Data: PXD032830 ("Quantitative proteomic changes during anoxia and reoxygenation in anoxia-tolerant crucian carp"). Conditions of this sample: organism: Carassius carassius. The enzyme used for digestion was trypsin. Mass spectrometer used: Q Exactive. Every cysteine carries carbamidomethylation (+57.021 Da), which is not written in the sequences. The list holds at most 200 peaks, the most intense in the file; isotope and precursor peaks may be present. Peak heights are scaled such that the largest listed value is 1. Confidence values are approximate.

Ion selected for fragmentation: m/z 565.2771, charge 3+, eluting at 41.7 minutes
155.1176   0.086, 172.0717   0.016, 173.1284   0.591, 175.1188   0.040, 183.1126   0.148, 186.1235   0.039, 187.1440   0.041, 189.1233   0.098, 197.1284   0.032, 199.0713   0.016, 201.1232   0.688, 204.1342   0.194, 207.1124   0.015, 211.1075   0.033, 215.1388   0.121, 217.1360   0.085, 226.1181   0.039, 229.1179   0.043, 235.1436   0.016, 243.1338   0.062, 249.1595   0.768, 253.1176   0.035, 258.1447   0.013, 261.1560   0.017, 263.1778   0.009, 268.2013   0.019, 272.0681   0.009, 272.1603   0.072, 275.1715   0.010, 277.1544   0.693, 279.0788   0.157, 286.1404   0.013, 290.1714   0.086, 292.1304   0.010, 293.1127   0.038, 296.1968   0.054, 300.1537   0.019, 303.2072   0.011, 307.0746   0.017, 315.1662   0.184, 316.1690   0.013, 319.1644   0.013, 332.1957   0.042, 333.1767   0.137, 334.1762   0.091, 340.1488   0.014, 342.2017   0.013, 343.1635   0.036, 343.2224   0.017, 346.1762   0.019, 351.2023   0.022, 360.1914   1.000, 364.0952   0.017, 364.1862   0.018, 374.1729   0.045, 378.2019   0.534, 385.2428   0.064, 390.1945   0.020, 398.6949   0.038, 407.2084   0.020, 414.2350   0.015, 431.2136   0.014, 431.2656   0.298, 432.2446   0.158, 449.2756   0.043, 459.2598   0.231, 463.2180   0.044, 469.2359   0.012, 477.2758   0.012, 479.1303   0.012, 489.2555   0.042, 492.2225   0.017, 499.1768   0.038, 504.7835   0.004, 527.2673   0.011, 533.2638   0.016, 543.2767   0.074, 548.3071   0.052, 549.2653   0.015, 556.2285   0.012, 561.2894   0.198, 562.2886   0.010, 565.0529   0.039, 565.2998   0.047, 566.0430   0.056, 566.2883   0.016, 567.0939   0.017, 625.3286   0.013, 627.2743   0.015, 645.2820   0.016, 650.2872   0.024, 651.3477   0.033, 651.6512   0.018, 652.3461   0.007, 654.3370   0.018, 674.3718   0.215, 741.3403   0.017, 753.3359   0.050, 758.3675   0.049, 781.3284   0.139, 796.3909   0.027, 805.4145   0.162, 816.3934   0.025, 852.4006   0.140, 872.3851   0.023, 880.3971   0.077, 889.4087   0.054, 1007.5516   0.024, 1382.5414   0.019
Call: IKESENGMMLEVEGK (prob. 0.50); alternatively IKESENGMMIEVEGK (prob. 0.50)
Measured neutral mass: 1692.809 Da
Peaks accounted for for the first candidate: 204.1342 [y2], 333.1767 [y3], 432.2446 [y4], 561.2894 [y5], 674.3718 [y6], 805.4145 [y7], 758.3675 [b7], 889.4087 [b8], 186.1235 [y2-H2O], 315.1662 [y3-H2O], 414.2350 [y4-H2O], 543.2767 [y5-H2O], 741.3403 [b7-NH3], 872.3851 [b8-NH3], 316.1690 [y3-H2O+i], 562.2886 [y5+i]